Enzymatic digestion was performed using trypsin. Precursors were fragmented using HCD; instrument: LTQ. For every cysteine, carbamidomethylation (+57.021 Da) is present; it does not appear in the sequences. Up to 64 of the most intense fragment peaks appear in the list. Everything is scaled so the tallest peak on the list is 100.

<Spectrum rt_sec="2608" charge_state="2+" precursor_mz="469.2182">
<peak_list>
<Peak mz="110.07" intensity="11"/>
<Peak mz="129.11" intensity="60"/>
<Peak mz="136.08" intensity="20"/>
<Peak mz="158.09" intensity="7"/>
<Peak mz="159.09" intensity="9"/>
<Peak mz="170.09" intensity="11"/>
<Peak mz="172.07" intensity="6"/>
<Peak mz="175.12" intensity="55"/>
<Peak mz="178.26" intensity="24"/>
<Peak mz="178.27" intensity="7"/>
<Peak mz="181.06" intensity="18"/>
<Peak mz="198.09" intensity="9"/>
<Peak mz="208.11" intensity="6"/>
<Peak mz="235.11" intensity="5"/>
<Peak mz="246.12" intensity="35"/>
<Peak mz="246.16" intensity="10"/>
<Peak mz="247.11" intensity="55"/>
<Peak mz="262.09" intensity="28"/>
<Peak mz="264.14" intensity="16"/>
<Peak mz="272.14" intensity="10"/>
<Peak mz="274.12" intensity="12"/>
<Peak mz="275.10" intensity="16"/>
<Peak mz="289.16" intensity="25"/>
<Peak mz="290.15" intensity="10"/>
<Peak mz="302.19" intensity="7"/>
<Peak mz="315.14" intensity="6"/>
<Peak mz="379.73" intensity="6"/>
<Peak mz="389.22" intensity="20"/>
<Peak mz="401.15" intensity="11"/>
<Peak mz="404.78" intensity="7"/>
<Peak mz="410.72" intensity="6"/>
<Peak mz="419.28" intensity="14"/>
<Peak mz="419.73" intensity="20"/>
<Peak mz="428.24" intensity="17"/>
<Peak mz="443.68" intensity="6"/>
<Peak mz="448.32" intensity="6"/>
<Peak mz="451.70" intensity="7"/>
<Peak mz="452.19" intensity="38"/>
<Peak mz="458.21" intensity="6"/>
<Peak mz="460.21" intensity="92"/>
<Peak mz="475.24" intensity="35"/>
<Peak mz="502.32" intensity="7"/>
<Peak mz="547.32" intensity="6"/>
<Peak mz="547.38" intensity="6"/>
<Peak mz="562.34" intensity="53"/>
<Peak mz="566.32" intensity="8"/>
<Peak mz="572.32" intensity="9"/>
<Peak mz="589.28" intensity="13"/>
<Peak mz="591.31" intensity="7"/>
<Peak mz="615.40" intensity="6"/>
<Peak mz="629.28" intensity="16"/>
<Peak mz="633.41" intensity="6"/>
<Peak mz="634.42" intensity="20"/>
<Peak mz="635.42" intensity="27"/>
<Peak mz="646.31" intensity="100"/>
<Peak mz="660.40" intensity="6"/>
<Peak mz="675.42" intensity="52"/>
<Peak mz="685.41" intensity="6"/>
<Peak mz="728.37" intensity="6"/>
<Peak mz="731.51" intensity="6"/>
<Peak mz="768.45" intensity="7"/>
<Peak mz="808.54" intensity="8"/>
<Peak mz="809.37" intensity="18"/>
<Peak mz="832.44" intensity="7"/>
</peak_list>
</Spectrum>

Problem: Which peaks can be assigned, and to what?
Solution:
  646.31 y(5)
  460.21 precursor-H2O²⁺
  175.12 y(1)
  475.24 y(3)
  289.16 y(2)
  136.08 imm. Y
  809.37 y(6)
  264.14 a(2)
  275.10 b(2)-NH3
  629.28 y(5)-NH3
  589.28 y(4)
  274.12 b(2)-H2O
  272.14 y(2)-NH3
  159.09 imm. W
  158.09 y(1)-NH3
  458.21 y(3)-NH3
  315.14 y(5)-NH3²⁺

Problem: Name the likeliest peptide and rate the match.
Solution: QYGNWNR
Probability correct: 99%
Competing matches: none

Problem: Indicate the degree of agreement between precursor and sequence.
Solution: The error is +1.7 ppm, given a calculated m/z of 469.2174.

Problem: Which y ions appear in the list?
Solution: y1, y2, y3, y4, y5 and y6.

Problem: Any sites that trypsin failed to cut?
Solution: There are none.

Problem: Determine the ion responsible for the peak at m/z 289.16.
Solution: m/z 289.16 is assigned as y(2), that is, the last 2 residues (NR), charge 1+.